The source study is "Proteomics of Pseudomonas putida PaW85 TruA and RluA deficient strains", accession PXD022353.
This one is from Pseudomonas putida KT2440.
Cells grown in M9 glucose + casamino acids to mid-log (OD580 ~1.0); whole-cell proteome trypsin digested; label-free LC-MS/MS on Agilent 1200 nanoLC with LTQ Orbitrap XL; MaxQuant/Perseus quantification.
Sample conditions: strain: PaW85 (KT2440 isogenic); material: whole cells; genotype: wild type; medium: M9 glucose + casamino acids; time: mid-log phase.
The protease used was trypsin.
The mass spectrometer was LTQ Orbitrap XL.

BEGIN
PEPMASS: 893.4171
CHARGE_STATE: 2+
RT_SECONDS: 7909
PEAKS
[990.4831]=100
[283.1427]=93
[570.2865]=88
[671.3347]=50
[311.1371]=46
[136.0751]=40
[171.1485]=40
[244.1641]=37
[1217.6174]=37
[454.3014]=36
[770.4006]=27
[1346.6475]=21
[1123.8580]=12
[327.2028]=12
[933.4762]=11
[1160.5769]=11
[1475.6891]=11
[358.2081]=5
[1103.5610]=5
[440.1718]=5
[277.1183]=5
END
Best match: YFEEGGIGYVTPDNPK
Certainty: 99%
Formula: C82H116N18O27 | Precursor error: -3.4 ppm | Share of listed intensity explained: 86% | Protein: Ribonuclease R (rnr, Q88DE6) | Precursor neutral mass: 1784.820 Da | Order taken from the database: Y1-F2, P12-D13, P15-K16
Fragment matches: 136.08 is Imm-Y, 244.16 is y2, 277.12 is internal FE, 283.14 is a2, 311.14 is b2, 358.21 is y3, 440.17 is b3, 570.29 is y5, 671.33 is y6, 770.40 is y7, 933.48 is y8, 990.48 is y9, 1103.56 is y10, 1160.58 is y11, 1217.62 is y12, 1346.65 is y13, 1475.69 is y14